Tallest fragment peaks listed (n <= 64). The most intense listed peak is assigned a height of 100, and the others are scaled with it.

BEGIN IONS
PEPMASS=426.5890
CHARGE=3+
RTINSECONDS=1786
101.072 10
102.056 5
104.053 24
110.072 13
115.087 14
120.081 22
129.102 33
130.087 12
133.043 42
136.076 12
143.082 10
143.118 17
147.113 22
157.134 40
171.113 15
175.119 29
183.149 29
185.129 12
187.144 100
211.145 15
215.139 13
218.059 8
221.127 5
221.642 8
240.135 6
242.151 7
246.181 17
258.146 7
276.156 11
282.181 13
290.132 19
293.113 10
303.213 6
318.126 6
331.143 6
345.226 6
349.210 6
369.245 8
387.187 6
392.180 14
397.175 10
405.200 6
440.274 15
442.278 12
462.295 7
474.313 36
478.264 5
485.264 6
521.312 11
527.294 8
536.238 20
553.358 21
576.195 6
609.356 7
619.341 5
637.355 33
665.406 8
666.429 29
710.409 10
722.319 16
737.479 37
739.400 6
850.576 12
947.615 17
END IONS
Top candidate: LGC[+57.0215]PLAIIHKR
Posterior probability: 99%
Next best: none close
Mods: carbamidomethylation on C3 | Precursor error: +1.1 ppm | Intensity explained: 27% | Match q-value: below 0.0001 | Source protein: Ribose-phosphate pyrophosphokinase (prs, Q0RCC1) | Position in protein: 191-201 | Taxon: Frankia alni | Neutral mass: 1276.745 Da
What each peak is: {"110.072": "Imm-H", "133.043": "Imm-C(cam)", "143.118": "a2", "171.113": "b2", "175.119": "y1", "282.181": "PLA internal", "303.213": "y2", "331.143": "b3", "369.245": "y6 2+", "440.274": "y3", "474.313": "y8 2+", "553.358": "y4", "737.479": "y6", "947.615": "y8"}

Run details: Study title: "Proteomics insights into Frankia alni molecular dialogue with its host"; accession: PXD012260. Organism(s): Frankia alni ACN14a. Proteomic profiling of the nitrogen-fixing actinobacterium Frankia alni ACN14a to define proteins involved in its molecular dialogue with its actinorhizal plant host. Sample details: strain: ACN14a. Proteolysis was carried out with trypsin. The spectra were recorded on Q Exactive.